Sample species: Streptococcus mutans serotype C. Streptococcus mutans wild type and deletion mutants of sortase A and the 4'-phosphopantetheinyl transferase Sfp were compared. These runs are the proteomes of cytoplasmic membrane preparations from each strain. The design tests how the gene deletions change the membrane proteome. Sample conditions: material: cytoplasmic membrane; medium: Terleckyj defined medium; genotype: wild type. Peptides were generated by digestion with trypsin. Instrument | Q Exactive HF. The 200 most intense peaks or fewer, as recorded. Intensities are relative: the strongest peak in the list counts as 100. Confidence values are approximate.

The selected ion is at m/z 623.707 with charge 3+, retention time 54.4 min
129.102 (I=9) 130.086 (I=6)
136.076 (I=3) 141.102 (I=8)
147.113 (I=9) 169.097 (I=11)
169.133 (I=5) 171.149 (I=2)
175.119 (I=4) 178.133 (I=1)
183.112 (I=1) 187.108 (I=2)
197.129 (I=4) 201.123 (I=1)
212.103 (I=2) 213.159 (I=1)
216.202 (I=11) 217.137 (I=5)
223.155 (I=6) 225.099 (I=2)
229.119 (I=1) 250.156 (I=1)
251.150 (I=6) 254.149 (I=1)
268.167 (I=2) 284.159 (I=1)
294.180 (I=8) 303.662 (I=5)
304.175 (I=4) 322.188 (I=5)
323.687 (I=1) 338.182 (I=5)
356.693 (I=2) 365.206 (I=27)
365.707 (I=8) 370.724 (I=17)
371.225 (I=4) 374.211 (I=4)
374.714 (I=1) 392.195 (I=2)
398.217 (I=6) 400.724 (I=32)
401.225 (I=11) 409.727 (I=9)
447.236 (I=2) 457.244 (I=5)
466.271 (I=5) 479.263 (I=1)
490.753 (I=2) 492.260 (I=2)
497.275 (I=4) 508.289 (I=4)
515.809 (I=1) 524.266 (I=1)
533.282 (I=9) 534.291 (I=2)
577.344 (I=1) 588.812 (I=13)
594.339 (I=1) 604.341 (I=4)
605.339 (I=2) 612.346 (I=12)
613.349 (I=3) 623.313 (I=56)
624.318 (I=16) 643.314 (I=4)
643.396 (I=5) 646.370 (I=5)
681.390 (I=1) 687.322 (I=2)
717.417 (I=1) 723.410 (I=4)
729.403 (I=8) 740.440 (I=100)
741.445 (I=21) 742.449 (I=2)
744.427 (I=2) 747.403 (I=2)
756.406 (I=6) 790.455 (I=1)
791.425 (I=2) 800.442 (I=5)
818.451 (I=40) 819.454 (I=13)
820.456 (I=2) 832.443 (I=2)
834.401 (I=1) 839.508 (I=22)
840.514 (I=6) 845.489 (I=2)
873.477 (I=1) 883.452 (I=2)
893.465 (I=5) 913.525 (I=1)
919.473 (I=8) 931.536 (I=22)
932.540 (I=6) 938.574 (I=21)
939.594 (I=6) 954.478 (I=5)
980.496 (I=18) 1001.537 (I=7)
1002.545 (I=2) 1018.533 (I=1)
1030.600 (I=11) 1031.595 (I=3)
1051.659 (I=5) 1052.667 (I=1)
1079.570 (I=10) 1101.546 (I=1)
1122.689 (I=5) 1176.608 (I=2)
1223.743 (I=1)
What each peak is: y1+ at 147.113, y6+ at 643.396, y7+ at 740.440, y7++ at 370.724, y8+ at 839.508, y9+ at 938.574, y10+ at 1051.659, y11+ at 1122.689, y12+ at 1223.743, b2+ at 251.150, b3+ at 322.188, b5+ at 533.282, b6+ at 646.370, b6++ at 323.687, b7++ at 374.211, b8+ at 818.451, b8++ at 409.727, b9+ at 931.536, b9++ at 466.271, b10+ at 1030.600, b10++ at 515.809, y1-H2O+ at 129.102, y1-NH3+ at 130.086, y7-NH3+ at 723.410, y14-NH3++ at 717.417, b3-H2O+ at 304.175, b7-H2O+ at 729.403, b7-H2O++ at 365.206, b8-H2O+ at 800.442, b8-H2O++ at 400.724, b9-H2O+ at 913.525, a2+ at 223.155, a8+ at 790.455, internal-VP-CO at 169.133, internal-VP at 197.129, internal-PN at 212.103, internal-IV at 213.159, internal-VPG at 254.149, internal-PGSR at 398.217, internal-PGSRPV at 594.339, b7-H2O++ 13C at 365.707, y7++ 13C at 371.225, b7++ 13C at 374.714, b8-H2O++ 13C at 401.225, y7+ 13C at 741.445, y7+ 13C2 at 742.449, b8+ 13C at 819.454, b8+ 13C2 at 820.456, y8+ 13C at 840.514, b9+ 13C at 932.540, b10+ 13C at 1031.595, y10+ 13C at 1052.667
ID: HIAPNLTAIVVPGSRPVK [99%]
Modified residues: none | Formula: C85H145N25O22 | Calculated monoisotopic mass: 1868.0996 Da | Source protein: 3-isopropylmalate dehydratase large subunit (leuC, Q8DTG4) | Measured neutral mass: 1868.099 Da | Stretches of unproven order: H1-I2, P4-N5, G13-V17
Probable co-eluting peptide: APVSHIWYFK [z=2] - b2+ at 169.097, b3+ at 268.167, y2+ at 294.180, y3+ at 457.244, b5+ at 492.260, b6+ at 605.339, y5+ at 756.406, y6+ at 893.465, b8+ at 954.478, y7+ at 980.496, y8+ at 1079.570, b9+ at 1101.546